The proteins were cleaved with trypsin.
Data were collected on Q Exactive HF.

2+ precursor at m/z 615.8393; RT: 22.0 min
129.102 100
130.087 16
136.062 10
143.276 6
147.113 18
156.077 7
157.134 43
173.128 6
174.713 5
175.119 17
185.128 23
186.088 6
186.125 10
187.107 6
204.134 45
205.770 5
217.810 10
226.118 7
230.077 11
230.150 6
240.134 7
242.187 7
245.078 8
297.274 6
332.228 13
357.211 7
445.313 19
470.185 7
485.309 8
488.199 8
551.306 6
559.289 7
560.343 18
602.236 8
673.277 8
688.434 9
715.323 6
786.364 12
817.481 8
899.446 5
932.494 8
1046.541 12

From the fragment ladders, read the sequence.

Precursor at m/z 615.8393 and 2+, hence neutral mass 1229.664 Da.

y series (read from the C-terminus; start 19.018, water plus a proton):
y1 147.113: +128.095 = K
y2 204.134: +57.021 = G
y3 332.228: +128.094 = K
y4 445.313: +113.085 = L/I
y5 560.343: +115.030 = D
y6 688.434: +128.091 = K
y7 817.481: +129.047 = E
y8 932.494: +115.013 = D
y9 1046.541: +114.047 = N
The last y ion falls 184.13 short of MH+, which corresponds to a gap that may be A + L/I (this step gives no order)

From a start of one proton (1.007), the b ions read from the N-terminal end:
b2 185.128: +184.121 = a gap that may be A + L/I (this step gives no order)
b ion 786.364: +601.236 = an unassigned stretch
b ion 899.446: +113.082 = L/I
MH+ - H2O - last b ion: 313.21 = an unassigned stretch

These steps get as far as [gap 184.121]NDEKDLKGK, leaving the gaps open. L stands for leucine or isoleucine, which have the same mass.

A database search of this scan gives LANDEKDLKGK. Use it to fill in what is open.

184.121 Da is LA, whose residues add up to 184.121.
The peptide's calculated mass is 1229.662 Da.

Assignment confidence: 0.99
Annotated peaks: y1 at 147.11, y2 at 204.13, y3 at 332.23, y4 at 445.31, y5 at 560.34, y6 at 688.43, y7 at 817.48, y8 at 932.49, y9 at 1046.54, y10^2 at 559.29, b2 at 185.13, b7 at 786.36, b8 at 899.45, y1-18 at 129.10, y1-17 at 130.09, y2-18 at 186.13, y2-17 at 187.11, a2 at 157.13, internal-AN at 186.09, internal-ND at 230.08, internal-LK at 242.19, internal-DE at 245.08, internal-KDL at 357.21, internal-KDLK at 485.31, internal-DEKD at 488.20